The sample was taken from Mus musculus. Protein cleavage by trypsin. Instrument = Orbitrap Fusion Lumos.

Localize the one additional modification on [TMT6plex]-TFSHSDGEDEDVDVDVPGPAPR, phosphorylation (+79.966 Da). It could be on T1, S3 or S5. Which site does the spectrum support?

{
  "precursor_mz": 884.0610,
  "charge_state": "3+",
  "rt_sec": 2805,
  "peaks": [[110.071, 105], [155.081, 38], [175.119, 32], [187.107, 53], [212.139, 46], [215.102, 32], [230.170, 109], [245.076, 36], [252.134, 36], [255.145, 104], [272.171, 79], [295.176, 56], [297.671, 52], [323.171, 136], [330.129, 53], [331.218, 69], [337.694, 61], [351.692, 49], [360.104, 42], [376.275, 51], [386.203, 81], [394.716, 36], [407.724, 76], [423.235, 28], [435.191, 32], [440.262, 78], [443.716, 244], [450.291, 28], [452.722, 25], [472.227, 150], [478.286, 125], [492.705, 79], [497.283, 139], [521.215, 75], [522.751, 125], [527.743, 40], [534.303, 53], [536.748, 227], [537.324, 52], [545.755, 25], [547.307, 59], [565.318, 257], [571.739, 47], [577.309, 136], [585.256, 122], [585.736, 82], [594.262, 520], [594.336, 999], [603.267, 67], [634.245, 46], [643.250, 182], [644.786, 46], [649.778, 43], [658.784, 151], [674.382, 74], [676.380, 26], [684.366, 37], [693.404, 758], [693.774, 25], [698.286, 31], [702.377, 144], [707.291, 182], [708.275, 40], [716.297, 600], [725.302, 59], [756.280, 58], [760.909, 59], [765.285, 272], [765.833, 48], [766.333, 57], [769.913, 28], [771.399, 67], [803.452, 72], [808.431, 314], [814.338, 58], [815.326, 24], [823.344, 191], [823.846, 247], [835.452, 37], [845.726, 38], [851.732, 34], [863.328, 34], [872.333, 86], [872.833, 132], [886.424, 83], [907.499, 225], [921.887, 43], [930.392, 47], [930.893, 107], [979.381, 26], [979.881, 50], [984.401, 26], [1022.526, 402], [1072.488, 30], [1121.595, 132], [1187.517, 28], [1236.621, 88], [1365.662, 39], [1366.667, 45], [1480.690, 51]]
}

b4++ at 351.692, b3 at 565.318 and b4 at 702.377: consistent with S5, not with S3. Checked against b2 at 478.286, b3 at 565.318 and b4 at 702.377: S5 fits, no fit for T1. The residue carrying it is S5: [TMT6plex]-TFSHS[Phospho]DGEDEDVDVDVPGPAPR.

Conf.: 0.90
Fragment assignments: 594.336 y6; 693.404 y7; 716.297 b11-H3PO4++; 594.262 b9-H3PO4++; 1022.526 y10; 808.431 y8; 765.285 b11++; 565.318 b3; 823.846 b13-H3PO4++ iso1; 443.716 b6-H3PO4++; 536.748 b8-H3PO4++; 907.499 y9; 823.344 b13-H3PO4++; 643.250 b9++; 658.784 b10-H3PO4++; 472.227 b7-H3PO4++; 702.377 b4; 497.283 y5; 323.171 int(PGPA); 577.309 y6-NH3; 872.833 b13++ iso1; 1121.595 y11; 478.286 b2; 230.170 tag ion; 110.071 H immonium; 255.145 y2-NH3; 1236.621 y12; 872.333 b13++; 886.424 b6-H3PO4; 585.736 b8++; 386.203 b5-H3PO4++; 492.705 b6++; 272.171 y2; 440.262 y4; 521.215 b7++; 674.382 a4; 331.218 b1; 771.399 b5-H3PO4; 547.307 b3-H2O; 756.280 b11-H2O++; 766.333 b12-H3PO4++ iso1; 330.129 int(DVD); 187.107 int(DV-CO); 297.671 y6++; 537.324 a3; 1480.690 y14; 979.881 b15++ iso1; 351.692 b4++; 765.833 b12-H3PO4++; 930.392 b15-H3PO4++; 634.245 b9-H2O++; 1366.667 y13 iso1; 360.104 int(DED); 1365.662 y13; 155.081 int(PG); 684.366 b4-H2O; 252.134 int(PGP); 245.076 int(ED); 863.328 b13-H2O++; 435.191 b5++; 215.102 int(DV); 175.119 y1; 1072.488 b8-H3PO4; 1187.517 b9-H3PO4; 423.235 y4-NH3; 450.291 a2; 676.380 y7-NH3; 984.401 b6; 979.381 b15++